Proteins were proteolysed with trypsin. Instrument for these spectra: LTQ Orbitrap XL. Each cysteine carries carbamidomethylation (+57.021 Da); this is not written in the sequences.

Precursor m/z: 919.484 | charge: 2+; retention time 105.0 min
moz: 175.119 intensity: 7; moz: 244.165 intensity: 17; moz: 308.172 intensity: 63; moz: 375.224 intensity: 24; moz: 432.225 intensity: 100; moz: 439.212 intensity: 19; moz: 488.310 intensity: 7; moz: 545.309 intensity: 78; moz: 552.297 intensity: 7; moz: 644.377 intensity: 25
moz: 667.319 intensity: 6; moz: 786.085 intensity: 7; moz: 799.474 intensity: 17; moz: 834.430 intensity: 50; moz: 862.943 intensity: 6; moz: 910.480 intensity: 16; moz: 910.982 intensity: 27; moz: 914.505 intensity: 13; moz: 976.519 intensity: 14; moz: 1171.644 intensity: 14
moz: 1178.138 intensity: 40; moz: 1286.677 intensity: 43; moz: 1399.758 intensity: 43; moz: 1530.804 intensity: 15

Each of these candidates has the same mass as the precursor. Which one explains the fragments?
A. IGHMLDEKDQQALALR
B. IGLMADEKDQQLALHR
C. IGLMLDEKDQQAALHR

A - IGHMLDEKDQQALALR. b and y ions matched: 13 for A, 3 for B and 3 for C.

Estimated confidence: very high
Peak assignments: 175.119 y1; 308.172 b3; 439.212 b4; 552.297 b5; 667.319 b6; 799.474 y7; 834.430 y14(2+); 862.943 y15(2+); 910.480 p-18(2+); 910.982 p-18(2+) M+1; 914.505 y8; 1171.644 y10; 1286.677 y11; 1399.758 y12; 1530.804 y13